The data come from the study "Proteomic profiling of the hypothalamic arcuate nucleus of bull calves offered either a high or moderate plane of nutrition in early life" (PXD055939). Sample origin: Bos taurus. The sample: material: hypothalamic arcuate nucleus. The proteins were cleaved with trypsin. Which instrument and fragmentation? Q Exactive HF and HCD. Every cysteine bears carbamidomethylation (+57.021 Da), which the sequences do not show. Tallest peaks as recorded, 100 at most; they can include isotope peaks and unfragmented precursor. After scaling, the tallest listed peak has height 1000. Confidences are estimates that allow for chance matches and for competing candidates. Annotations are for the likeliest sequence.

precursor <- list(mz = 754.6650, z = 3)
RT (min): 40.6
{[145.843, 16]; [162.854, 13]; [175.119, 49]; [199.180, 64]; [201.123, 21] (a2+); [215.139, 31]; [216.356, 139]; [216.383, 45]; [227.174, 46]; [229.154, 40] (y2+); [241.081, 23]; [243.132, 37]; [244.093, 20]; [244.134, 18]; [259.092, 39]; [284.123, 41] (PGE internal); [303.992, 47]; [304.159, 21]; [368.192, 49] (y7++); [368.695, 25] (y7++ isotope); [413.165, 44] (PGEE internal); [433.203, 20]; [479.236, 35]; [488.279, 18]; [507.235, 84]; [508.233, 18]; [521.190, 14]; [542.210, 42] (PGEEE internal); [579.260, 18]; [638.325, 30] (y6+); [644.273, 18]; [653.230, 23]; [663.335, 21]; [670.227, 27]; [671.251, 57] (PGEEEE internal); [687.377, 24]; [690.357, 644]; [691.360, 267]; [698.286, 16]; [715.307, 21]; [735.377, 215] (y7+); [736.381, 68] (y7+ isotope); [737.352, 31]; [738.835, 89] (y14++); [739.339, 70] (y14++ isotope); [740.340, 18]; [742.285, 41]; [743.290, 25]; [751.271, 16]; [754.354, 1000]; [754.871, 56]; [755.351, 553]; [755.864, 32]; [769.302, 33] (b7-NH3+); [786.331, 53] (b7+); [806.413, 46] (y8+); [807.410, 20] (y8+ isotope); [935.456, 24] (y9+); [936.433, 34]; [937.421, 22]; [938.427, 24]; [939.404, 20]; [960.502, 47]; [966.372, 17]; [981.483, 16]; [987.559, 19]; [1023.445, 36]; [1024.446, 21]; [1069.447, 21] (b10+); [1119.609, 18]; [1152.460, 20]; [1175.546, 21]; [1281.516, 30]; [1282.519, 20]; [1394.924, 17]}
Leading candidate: VEEDNQAPGEEEEAPSNAHPL (fairly high, 90%)
Mods: none
Monoisotopic mass: 2260.9720 Da
Bonds covered: 7 of 20
Peptide ends: one end was not made by the enzyme
Order taken from the database: V1-A7, P8-E10, S16-H19, P20-L21